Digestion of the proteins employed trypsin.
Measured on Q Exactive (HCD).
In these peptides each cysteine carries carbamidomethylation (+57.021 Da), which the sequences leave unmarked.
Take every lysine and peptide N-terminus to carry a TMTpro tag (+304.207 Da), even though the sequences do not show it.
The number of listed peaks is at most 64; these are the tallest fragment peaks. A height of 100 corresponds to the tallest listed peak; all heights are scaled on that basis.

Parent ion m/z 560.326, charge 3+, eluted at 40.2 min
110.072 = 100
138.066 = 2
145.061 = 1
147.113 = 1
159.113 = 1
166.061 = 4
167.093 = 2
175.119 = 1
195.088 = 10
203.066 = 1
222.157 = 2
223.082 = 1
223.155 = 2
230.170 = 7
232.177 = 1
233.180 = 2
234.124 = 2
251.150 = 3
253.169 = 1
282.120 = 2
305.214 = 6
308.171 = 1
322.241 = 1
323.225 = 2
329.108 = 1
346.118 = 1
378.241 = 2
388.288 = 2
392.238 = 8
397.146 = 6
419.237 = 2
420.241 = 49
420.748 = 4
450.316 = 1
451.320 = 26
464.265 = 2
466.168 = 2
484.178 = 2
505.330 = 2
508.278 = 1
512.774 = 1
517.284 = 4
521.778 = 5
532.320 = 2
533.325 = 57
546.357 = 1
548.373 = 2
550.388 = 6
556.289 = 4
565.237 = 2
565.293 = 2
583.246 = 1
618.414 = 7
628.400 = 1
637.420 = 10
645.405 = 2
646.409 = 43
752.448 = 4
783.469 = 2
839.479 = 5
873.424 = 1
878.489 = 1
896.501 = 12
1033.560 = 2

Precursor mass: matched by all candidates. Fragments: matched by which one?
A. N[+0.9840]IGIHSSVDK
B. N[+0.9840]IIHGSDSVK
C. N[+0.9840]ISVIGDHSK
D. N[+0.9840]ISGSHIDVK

The answer is B.

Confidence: 0.99
Fragment ions:
110.072	Imm-H
145.061	internal GS
167.093	internal HG-CO
195.088	internal HG
203.066	internal SD
223.155	internal IH-CO
251.150	internal IH
282.120	internal HGS
305.214	whole tag
308.171	internal IHG
392.238	b4(2+)
397.146	internal HGSD
420.241	b1
420.748	b5(2+)
451.320	y1
464.265	b6(2+)
505.330	a2
508.278	y7-H2O(2+)
512.774	b7-H2O(2+)
517.284	y7(2+)
521.778	b7(2+)
533.325	b2
550.388	y2
556.289	b8-H2O(2+)
565.293	b8(2+)
618.414	a3
628.400	b3-H2O
637.420	y3
646.409	b3
752.448	y4
783.469	b4
839.479	y5
878.489	y6-H2O
896.501	y6
1033.560	y7